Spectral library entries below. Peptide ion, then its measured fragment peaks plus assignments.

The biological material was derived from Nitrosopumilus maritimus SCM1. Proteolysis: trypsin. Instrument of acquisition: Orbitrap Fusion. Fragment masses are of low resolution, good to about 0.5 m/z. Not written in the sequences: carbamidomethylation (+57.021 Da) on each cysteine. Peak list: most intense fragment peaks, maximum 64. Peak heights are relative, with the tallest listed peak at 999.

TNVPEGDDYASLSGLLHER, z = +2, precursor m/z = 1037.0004
[175.17 171] "y1"
[185.08 213]
[187.06 156]
[216.07 921] "b2"
[227.15 216]
[259.12 274]
[284.19 202]
[315.19 380] "b3"
[441.23 298] "y3"
[478.22 161]
[514.18 231]
[515.26 148]
[599.66 157]
[613.35 156]
[688.40 173]
[702.41 449]
[703.42 307]
[714.51 163]
[727.30 160]
[743.34 256]
[766.92 187] "y14^2"
[811.43 268] "y7"
[822.38 194] "y15-H2O^2"
[850.49 185]
[870.67 202]
[871.47 316]
[879.99 719]
[880.40 999] "y16^2"
[880.94 483]
[882.42 160]
[887.45 155]
[910.32 201]
[921.98 198]
[925.05 184]
[929.56 153] "y17^2"
[930.03 298]
[941.49 157]
[948.40 154]
[951.82 157]
[955.48 246]
[961.39 185]
[965.35 284]
[974.02 258]
[988.44 168]
[997.94 413]
[998.48 187]
[1004.50 218]
[1011.62 262] "y9"
[1012.65 230]
[1026.94 208]
[1082.67 219] "y10"
[1083.83 172] "y10 iso1"
[1109.56 190]
[1245.67 300] "y11"
[1246.77 295] "y11 iso1"
[1247.69 348]
[1360.73 216] "y12"
[1376.76 176]
[1519.63 159] "b15"
[1532.82 195] "y14"
[1595.80 187]
[1758.93 326] "y16"
[1759.86 317] "y16 iso1"
[1760.93 191]
Confidence: confident